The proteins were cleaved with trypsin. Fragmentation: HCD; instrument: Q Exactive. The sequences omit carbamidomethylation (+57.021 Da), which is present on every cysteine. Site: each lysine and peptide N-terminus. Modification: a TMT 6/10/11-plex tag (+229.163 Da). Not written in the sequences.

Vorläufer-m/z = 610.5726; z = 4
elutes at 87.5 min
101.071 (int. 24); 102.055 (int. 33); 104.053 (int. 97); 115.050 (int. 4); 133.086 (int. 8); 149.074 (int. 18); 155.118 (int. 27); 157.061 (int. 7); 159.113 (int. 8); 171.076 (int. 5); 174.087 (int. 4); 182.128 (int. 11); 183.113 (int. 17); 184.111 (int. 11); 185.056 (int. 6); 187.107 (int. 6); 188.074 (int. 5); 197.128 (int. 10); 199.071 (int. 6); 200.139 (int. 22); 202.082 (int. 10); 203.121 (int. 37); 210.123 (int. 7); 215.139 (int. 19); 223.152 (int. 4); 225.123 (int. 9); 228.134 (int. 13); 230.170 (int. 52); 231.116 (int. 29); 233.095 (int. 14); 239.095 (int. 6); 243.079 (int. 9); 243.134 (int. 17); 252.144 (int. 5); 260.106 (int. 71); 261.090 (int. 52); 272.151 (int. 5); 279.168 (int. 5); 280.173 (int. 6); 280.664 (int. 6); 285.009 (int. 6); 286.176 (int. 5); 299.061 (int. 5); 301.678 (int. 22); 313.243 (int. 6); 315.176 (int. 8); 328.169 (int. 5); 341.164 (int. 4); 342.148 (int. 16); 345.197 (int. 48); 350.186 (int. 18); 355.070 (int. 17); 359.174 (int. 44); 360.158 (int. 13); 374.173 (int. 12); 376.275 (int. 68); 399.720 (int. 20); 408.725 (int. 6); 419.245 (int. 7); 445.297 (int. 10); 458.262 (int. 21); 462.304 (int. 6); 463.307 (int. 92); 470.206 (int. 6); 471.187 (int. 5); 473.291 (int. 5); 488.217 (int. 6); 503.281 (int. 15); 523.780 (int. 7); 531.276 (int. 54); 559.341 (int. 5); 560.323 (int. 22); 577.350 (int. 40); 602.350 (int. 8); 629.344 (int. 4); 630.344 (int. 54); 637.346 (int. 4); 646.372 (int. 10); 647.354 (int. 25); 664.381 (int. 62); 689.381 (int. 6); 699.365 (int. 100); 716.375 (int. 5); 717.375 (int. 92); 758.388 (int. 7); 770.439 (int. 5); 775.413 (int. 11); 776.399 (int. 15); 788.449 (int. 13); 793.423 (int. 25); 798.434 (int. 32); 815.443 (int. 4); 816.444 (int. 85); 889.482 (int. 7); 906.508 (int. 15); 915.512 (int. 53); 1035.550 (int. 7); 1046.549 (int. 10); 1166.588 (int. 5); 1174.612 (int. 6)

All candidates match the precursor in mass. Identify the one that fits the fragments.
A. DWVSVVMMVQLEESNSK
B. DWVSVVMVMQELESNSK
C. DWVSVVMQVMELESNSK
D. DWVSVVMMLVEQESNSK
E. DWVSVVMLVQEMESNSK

C (DWVSVVMQVMELESNSK).

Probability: 99%
Peak identities: 376.275 = y1 | 463.307 = y2 | 577.350 = y3 | 664.381 = y4 | 793.423 = y5 | 906.508 = y6 | 1035.550 = y7 | 1166.588 = y8 | 345.197 = b1 | 531.276 = b2 | 630.344 = b3 | 717.375 = b4 | 816.444 = b5 | 915.512 = b6 | 1046.549 = b7 | 1174.612 = b8 | 445.297 = y2-H2O | 223.152 = y2-H2O++ | 559.341 = y3-H2O | 560.323 = y3-NH3 | 280.173 = y3-H2O++ | 280.664 = y3-NH3++ | 646.372 = y4-H2O | 647.354 = y4-NH3 | 775.413 = y5-H2O | 776.399 = y5-NH3 | 889.482 = y6-NH3 | 699.365 = b4-H2O | 798.434 = b5-H2O | 503.281 = a2 | 602.350 = a3 | 689.381 = a4 | 788.449 = a5 | 159.113 = internal VS-CO | 174.087 = internal SN-CO | 187.107 = internal VS | 200.139 = internal QV-CO | 202.082 = internal SN | 203.121 = internal VM-CO | 215.139 = internal EL-CO | 225.123 = internal EL-H2O | 228.134 = internal QV | 231.116 = internal VM | 233.095 = internal ME-CO | 243.079 = internal ME-H2O | 243.134 = internal EL | 260.106 = internal MQ | 261.090 = internal ME | 286.176 = internal VSV | 342.148 = internal VME-H2O | 359.174 = internal VMQ | 360.158 = internal VME | 374.173 = internal MEL | 488.217 = internal QVME | 101.071 = Imm-Q | 102.055 = Imm-E | 104.053 = Imm-M | 230.170 = cleaved tag